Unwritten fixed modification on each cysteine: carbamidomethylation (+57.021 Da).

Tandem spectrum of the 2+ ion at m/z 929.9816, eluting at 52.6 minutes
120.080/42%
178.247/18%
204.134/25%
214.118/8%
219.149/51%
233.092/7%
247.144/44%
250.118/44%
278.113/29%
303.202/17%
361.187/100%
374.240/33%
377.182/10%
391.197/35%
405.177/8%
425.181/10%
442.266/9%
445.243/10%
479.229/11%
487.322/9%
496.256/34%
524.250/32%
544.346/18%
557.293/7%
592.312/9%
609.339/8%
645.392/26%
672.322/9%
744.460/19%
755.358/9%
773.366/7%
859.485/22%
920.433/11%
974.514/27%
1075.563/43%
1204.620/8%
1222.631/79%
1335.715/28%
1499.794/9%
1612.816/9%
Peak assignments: y(2)+ at 204.134 | y(3)+ at 303.202 | y(4)+ at 374.240 | y(5)+ at 487.322 | y(6)+ at 544.346 | y(7)+ at 645.392 | y(8)+ at 744.460 | y(9)+ at 859.485 | y(10)+ at 974.514 | y(11)+ at 1075.563 | y(12)+ at 1222.631 | y(13)+ at 1335.715 | y(15)+ at 1612.816 | b(2)+ at 247.144 | b(3)+ at 361.187 | b(4)+ at 524.250 | y(12)-H2O+ at 1204.620 | a(2)+ at 219.149 | a(4)+ at 496.256 | internal VN at 214.118 | internal NY-CO at 250.118 | internal NY at 278.113 | internal VNY at 377.182 | internal NYI at 391.197 | Imm-F at 120.080
Suggested sequence: FVNYIFTN(deam)DVTGLAVGK (very strong)
Formula: C87H131N19O26
Calculated mass: 1857.9513 Da
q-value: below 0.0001
Measured neutral mass: 1857.949 Da
Residues whose order the peaks leave open: F1-V2, G16-K17

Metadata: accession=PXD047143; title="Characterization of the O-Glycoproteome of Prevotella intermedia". The sample analysed here came from Prevotella intermedia ATCC 25611 = DSM 20706. Sample conditions: strain: ATCC 25611. Digest: trypsin. Source instrument: Orbitrap Fusion Lumos.